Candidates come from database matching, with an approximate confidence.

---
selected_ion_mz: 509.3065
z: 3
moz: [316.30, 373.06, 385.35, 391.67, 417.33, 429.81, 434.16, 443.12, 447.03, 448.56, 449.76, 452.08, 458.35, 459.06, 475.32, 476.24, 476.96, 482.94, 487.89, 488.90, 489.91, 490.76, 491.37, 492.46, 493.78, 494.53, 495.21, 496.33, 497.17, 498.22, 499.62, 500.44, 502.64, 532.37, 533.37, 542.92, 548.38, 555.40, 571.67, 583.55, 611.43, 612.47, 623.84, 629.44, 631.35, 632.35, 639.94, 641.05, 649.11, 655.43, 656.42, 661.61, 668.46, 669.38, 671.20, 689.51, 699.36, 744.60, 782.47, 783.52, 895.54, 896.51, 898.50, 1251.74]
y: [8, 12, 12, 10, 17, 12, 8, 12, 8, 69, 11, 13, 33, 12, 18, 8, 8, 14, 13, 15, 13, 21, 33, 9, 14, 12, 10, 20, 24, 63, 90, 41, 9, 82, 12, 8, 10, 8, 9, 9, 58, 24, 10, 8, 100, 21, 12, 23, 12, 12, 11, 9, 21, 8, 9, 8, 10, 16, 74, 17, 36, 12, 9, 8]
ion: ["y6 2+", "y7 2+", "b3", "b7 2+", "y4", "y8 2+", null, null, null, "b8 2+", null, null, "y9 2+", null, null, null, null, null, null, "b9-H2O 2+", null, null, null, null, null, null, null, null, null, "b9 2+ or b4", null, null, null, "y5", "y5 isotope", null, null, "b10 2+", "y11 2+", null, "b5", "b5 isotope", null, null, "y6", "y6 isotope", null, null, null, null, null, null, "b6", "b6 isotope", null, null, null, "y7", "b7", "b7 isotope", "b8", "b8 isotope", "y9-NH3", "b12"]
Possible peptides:
1. RLDLIGNLVDAAKK 99%
Modified residues: none | Chemical formula: C67H120N20O20 | Precursor neutral mass: 1524.898 Da

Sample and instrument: Species listed for the study: Bathymodiolus thermophilus and Bathymodiolus azoricus. Experimental condition: material: gill tissue. Protein cleavage by trypsin. MS2 resolution: low (0.5 m/z tolerance).